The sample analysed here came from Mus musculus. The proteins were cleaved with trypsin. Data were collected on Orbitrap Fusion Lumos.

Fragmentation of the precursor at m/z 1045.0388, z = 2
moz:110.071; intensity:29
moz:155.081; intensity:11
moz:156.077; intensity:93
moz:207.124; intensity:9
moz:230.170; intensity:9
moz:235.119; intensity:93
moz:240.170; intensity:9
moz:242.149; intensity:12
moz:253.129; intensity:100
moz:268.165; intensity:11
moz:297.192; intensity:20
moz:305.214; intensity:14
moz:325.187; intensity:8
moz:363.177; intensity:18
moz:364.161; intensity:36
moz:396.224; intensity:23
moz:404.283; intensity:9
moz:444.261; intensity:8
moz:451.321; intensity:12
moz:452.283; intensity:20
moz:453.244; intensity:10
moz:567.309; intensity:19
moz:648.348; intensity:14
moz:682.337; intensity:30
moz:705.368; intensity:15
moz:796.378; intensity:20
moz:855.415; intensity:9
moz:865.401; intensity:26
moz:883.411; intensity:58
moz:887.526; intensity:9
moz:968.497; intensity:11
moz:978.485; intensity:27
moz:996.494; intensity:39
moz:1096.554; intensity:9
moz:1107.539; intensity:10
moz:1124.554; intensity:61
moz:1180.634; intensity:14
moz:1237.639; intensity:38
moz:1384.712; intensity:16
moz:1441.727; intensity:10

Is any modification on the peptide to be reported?
Yes, list a TMTpro tag on the N-terminus.

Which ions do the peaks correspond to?
156.077: y1, 253.129: y2, 648.348: y6, 705.368: y7, 452.283: b1, 567.309: b2, 682.337: b3, 796.378: b4, 883.411: b5, 996.494: b6, 1124.554: b7, 1237.639: b8, 1384.712: b9, 1441.727: b10, 235.119: y2-H2O, 363.177: y3-H2O, 364.161: y3-NH3, 865.401: b5-H2O, 978.485: b6-H2O, 855.415: a5, 968.497: a6, 1096.554: a7, 155.081: internal-GP, 242.149: internal-IQ, 268.165: internal-PGI, 325.187: internal-GPGI, 396.224: internal-PGIQ, 110.071: imm. H, 305.214: whole tag

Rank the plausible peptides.
[+304.2071]-FDDNSIQLFGPGIQPH (prob. 0.99)

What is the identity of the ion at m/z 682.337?
What appears at m/z 682.337 is b3, namely the first 3 residues (FDD), charge 1+.

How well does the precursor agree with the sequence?
The calculated m/z is 1045.0373, so the error is +1.4 ppm.

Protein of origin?
Afadin (Afdn, Q9QZQ1), residues 433 to 448.

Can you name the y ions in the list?
y1, y2, y6 and y7.